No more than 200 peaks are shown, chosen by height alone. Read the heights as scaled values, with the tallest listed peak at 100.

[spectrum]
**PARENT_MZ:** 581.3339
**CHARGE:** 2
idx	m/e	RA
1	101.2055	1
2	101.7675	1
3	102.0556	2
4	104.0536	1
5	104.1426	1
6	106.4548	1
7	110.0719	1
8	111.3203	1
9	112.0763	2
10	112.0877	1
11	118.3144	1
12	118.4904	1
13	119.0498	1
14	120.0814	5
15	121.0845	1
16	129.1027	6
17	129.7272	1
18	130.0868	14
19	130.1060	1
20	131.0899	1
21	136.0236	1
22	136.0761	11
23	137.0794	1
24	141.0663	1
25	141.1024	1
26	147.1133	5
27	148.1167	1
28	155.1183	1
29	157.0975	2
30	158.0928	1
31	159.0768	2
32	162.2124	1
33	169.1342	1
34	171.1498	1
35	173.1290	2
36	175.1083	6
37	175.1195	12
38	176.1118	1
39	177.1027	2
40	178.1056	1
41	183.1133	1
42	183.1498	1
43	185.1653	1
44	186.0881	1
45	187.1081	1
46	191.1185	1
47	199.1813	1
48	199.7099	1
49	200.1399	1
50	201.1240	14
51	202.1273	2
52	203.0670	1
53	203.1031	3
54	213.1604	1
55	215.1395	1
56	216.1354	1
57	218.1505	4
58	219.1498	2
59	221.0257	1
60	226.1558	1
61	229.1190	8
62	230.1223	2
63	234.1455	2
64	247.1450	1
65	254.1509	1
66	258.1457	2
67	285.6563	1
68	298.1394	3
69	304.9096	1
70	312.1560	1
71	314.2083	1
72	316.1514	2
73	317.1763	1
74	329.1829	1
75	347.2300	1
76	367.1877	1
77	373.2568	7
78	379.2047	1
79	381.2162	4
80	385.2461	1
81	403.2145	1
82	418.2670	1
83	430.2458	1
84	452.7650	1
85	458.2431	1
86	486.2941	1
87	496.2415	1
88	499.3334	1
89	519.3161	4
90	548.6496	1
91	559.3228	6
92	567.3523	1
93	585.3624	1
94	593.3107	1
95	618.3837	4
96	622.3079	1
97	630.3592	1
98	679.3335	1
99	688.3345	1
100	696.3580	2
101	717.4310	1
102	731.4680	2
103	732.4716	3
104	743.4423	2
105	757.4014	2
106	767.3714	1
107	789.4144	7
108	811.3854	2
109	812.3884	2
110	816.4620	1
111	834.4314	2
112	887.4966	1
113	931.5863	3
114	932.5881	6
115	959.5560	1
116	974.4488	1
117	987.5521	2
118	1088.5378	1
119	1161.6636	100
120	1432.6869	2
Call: TGVAPIIDVVR + a sodium ion in place of a proton (+21.982 Da) (site open) (prob. 35%); or other (prob. 65%)
Precursor neutral mass: 1160.653 Da
Ions assigned:
112.09 immonium R-NH3
141.07 b2-H2O
158.09 y1-NH3
159.08 b2
175.12 y1
258.15 b3
329.18 b4
373.26 y3
452.77 y8^2
789.41 b8
816.46 y7-NH3
887.50 y8-NH3
959.56 a10
987.55 b10
1161.66 precursor

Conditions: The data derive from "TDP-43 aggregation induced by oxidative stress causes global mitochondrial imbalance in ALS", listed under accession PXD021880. Sample species: Mus musculus. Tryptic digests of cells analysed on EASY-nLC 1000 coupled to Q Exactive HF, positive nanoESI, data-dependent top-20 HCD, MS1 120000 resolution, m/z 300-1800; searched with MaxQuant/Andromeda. The proteins were cleaved with trypsin. Mass spectrometer used: Q Exactive HF. Fragments with a clear isotope pattern were recalculated as singly charged ions.